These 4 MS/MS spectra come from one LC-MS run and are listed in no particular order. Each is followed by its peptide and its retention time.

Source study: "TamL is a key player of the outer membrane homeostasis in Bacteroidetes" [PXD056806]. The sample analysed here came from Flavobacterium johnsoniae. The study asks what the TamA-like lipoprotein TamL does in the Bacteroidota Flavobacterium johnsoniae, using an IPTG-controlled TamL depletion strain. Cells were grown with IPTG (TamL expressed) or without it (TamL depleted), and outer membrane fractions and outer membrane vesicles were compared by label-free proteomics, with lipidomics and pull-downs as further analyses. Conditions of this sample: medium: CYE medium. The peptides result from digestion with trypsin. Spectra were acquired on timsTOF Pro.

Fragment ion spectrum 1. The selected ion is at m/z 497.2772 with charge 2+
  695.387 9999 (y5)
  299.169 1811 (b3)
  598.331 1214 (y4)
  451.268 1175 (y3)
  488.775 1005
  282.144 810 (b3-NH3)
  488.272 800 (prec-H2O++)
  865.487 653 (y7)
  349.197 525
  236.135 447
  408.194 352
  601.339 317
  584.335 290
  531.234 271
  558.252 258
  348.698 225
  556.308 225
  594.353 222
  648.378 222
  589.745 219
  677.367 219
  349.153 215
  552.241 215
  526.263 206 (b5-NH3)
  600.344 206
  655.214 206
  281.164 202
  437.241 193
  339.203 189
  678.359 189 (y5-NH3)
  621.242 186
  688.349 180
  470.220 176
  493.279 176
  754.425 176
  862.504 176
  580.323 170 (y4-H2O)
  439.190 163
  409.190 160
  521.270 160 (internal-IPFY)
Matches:
#1 QGIPFYLR, confident, 98%
RT (min): 63.0

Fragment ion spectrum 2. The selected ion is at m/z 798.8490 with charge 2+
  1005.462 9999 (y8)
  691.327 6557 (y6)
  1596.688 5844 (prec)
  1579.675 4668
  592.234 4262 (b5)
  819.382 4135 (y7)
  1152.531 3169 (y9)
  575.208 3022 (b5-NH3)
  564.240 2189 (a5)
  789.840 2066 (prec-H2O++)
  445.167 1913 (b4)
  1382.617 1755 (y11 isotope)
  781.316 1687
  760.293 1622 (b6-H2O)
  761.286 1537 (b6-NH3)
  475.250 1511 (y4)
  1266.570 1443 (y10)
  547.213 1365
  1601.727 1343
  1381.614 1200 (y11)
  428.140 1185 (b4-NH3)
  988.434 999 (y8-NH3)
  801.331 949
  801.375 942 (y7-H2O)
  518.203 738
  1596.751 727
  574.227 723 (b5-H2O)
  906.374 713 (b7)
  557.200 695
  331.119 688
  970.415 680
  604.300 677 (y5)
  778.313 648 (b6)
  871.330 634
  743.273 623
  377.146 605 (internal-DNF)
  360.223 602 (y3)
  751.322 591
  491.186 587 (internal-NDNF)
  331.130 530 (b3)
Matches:
#1 TNDNFWQSEDNVK, confident, 99%
RT (min): 43.8

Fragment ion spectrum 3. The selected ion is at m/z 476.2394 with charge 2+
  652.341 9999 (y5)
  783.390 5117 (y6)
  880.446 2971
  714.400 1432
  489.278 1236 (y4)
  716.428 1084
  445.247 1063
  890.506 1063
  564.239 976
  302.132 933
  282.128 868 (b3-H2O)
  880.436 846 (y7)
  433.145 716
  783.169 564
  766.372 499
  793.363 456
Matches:
#1 APMYTVNR, confident, 99%
RT (min): 19.3

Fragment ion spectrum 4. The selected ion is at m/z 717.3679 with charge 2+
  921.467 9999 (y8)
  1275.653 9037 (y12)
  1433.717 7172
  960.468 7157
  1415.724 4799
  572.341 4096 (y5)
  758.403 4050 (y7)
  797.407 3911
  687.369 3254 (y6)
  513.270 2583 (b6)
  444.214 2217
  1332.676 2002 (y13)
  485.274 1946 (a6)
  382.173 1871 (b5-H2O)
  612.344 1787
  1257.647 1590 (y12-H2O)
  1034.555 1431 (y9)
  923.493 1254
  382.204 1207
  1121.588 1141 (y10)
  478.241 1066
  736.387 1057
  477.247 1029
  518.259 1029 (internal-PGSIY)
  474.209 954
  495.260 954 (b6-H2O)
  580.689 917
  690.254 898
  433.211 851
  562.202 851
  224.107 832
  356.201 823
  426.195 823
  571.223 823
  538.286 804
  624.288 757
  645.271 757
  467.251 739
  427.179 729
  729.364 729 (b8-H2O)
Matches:
#1 TGPGSIYAN[+0.9840]PNTLK, confident, 99%
RT (min): 43.3